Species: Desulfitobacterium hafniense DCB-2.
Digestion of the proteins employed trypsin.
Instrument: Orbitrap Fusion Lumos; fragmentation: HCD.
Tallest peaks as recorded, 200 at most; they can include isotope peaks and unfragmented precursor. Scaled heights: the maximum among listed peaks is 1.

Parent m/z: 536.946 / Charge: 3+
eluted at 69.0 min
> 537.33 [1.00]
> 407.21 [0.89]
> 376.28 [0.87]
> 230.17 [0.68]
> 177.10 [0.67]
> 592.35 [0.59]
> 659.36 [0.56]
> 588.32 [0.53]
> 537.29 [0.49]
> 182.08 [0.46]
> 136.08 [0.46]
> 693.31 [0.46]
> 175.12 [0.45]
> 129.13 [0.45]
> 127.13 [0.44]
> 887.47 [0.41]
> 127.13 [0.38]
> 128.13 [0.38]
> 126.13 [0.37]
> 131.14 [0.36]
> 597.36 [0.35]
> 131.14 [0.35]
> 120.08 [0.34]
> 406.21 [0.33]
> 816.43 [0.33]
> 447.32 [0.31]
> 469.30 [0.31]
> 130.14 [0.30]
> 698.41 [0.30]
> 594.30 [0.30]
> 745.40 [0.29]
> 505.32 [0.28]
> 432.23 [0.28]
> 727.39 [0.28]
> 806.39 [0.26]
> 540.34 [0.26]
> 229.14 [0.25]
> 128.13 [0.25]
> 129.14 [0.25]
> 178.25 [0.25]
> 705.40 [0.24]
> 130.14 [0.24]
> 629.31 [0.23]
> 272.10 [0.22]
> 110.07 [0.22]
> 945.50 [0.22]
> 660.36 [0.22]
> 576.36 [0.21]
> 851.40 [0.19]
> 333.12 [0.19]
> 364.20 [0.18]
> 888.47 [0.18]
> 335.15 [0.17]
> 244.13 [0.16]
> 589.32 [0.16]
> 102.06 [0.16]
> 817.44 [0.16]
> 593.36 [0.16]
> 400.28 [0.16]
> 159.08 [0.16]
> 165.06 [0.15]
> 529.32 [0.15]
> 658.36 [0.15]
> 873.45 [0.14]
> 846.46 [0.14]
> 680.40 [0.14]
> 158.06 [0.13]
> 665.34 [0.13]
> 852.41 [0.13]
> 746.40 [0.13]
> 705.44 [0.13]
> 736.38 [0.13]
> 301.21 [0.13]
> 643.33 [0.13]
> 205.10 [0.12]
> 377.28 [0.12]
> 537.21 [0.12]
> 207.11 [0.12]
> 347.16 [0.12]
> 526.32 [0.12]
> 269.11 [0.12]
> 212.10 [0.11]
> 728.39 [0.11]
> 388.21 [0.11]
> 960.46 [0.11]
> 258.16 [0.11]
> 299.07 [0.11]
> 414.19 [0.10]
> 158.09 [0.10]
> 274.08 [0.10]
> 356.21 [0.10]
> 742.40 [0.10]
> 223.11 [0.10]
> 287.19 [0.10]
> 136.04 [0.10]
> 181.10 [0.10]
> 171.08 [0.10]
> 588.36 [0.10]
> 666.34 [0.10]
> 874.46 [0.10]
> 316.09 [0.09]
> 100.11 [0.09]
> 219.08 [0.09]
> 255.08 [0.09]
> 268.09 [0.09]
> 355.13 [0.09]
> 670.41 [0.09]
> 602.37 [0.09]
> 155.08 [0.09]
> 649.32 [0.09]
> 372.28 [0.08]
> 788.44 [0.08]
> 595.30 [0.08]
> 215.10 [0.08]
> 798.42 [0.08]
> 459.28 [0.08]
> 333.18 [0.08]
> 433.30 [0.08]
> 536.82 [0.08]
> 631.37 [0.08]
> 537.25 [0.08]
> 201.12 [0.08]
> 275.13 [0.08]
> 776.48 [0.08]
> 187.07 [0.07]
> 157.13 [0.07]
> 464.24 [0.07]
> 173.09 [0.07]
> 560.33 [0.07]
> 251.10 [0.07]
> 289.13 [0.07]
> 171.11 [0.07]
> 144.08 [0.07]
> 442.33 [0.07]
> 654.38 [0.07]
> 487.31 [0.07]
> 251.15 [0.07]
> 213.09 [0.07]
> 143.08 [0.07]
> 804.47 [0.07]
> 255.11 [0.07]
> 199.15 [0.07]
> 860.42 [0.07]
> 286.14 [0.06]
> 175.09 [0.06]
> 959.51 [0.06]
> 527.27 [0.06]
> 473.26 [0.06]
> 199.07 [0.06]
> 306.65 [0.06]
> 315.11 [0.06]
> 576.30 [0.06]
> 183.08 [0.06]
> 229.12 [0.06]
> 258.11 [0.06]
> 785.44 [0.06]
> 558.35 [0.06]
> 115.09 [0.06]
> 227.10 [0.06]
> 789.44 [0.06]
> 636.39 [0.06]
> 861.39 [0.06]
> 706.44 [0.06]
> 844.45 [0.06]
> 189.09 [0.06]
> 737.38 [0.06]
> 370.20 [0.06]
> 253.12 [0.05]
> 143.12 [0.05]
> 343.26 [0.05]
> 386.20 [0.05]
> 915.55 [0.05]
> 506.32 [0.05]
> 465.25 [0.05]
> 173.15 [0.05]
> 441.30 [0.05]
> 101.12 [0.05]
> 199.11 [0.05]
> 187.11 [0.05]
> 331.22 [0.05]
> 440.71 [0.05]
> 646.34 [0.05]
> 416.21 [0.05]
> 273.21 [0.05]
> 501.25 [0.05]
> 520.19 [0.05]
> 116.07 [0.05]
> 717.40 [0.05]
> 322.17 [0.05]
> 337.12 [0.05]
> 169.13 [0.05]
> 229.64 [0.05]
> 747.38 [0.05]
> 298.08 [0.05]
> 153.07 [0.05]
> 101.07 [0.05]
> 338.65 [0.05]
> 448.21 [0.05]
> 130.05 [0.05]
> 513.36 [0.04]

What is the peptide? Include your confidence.
[TMT6plex]-AGTEAVDAAGQSFR, probability 99%

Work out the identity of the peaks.
101.07: Imm-Q
102.06: Imm-E
120.08: Imm-F
126.13: reporter ion
127.13: reporter ion
127.13: reporter ion
128.13: reporter ion
128.13: reporter ion
129.13: reporter ion
129.14: reporter ion
130.14: reporter ion
130.14: reporter ion
131.14: reporter ion
131.14: reporter ion
158.09: y1-NH3
175.12: y1
230.17: cleaved tag
273.21: a1
301.21: b1
459.28: b3
560.33: a4
588.32: b4
589.32: b4 isotope
594.30: y5
595.30: y5 isotope
631.37: a5
659.36: b5
660.36: b5 isotope
665.34: y6
666.34: y6 isotope
736.38: y7
737.38: y7 isotope
851.40: y8
852.41: y8 isotope
873.45: b7
874.46: b7 isotope

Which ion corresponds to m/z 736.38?
Peak m/z 736.38 -> y7: the last 7 residues (AAGQSFR), charge 1+.

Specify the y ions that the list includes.
y1, y5, y6, y7 and y8.

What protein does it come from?
Methyl-accepting chemotaxis sensory transducer (Dhaf_0529, B8FUV0), residues 472 to 485.